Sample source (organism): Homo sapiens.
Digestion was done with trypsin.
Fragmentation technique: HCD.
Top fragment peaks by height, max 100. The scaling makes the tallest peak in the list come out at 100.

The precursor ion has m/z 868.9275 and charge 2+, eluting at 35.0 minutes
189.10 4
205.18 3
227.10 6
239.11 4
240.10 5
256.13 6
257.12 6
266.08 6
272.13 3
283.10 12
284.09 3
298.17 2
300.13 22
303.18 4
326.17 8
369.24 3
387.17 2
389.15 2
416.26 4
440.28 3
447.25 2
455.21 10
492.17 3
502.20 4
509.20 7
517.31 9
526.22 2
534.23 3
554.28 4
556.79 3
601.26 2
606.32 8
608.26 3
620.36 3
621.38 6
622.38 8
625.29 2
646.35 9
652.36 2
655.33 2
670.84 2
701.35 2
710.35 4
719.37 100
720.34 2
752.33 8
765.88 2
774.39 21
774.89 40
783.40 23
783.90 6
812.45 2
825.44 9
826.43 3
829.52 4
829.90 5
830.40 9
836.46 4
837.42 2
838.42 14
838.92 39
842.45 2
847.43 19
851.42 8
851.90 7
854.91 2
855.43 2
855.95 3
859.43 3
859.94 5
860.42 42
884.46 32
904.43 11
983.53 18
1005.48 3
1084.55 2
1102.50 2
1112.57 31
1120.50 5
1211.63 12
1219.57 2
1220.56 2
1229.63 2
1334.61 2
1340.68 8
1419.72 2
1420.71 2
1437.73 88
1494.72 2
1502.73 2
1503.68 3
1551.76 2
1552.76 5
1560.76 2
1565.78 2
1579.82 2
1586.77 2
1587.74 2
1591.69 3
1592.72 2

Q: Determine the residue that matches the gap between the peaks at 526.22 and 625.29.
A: The spacing comes out at 99.07. That corresponds to valine (V), residue mass 99.07.

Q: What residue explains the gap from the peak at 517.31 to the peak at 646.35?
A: A difference of 129.04 is observed; it matches glutamate (E), residue mass 129.04.

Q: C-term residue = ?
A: R (arginine).

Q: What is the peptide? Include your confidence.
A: [+43.0058]-QQPEVEVTHETLQR (confidence 99%)

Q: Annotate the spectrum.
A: 227.10 [int. PE]; 239.11 [int. TH]; 272.13 [a2+]; 283.10 [b2-NH3+]; 300.13 [b2+]; 303.18 [y2+]; 326.17 [int. PEV]; 416.26 [y3+]; 455.21 [int. PEVE]; 509.20 [b4-NH3+]; 517.31 [y4+]; 526.22 [b4+]; 554.28 [int. PEVEV]; 556.79 [y9++]; 606.32 [y10++]; 608.26 [b5-NH3+]; 625.29 [b5+]; 646.35 [y5+]; 655.33 [int. PEVEVT]; 670.84 [y11++]; 719.37 [y12++]; 774.39 [y13-H2O++]; 774.89 [y13-NH3++]; 783.40 [y6+]; 860.42 [parent-NH3++]; 884.46 [y7+]; 983.53 [y8+]; 1112.57 [y9+]; 1211.63 [y10+]; 1220.56 [b10+]; 1340.68 [y11+]; 1419.72 [y12-H2O+]; 1420.71 [y12-NH3+]; 1437.73 [y12+]; 1565.78 [y13+]

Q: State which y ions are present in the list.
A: y2, y3, y4, y5, y6, y7, y8, y9, y10, y11, y12 and y13.

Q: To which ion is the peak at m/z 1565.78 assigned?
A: At m/z 1565.78: y13+, corresponding to the last 13 residues (QPEVEVTHETLQR), charge 1+.